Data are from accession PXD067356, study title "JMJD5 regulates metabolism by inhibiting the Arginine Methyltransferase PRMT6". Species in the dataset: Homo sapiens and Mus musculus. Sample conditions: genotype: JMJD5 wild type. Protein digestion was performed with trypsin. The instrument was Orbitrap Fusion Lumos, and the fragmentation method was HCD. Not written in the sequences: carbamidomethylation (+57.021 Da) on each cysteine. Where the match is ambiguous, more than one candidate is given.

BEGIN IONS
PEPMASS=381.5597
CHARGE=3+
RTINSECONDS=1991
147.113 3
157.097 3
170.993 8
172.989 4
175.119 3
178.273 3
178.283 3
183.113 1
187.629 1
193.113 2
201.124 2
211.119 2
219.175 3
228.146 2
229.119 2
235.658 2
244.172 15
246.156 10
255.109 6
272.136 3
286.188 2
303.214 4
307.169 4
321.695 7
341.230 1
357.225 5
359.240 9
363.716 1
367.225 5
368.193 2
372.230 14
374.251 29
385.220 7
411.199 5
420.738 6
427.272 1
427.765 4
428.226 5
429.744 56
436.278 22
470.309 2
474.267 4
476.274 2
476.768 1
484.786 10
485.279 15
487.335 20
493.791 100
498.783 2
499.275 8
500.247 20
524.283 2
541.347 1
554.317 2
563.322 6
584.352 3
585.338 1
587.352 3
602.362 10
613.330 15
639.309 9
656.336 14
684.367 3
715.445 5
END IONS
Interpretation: (carb)-LDRLDLARK (0.90)
Modified residues: carbamylation on the N-terminus
Chemical formula: C48H87N17O15
Calculated monoisotopic mass: 1141.6568 Da
Share of listed intensity explained: 63%
Bond coverage: 8 of 8
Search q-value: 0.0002
Precursor neutral mass: 1141.657 Da
Residues whose order the peaks leave open: none
Peaks accounted for: y1 147.113; b1 157.097; y3(2+) 187.629; LD-CO internal 201.124; AR internal 228.146; LD internal 229.119; y4-NH3(2+) 235.658; y4(2+) 244.172; DR internal 272.136; y2-NH3 286.188; y2 303.214; LAR internal 341.230; y3-NH3 357.225; y3 374.251; DRL internal 385.220; b3-NH3 411.199; y7-H2O(2+) 427.272; y7-NH3(2+) 427.765; b3 428.226; y7(2+) 436.278; y4-NH3 470.309; y8-H2O(2+) 484.786; y8-NH3(2+) 485.279; y4 487.335; y8(2+) 493.791; b8(2+) 498.783; DRLD internal 500.247; b4-NH3 524.283; y5-H2O 584.352; y5-NH3 585.338; y5 602.362; b5-NH3 639.309; b5 656.336; y6 715.445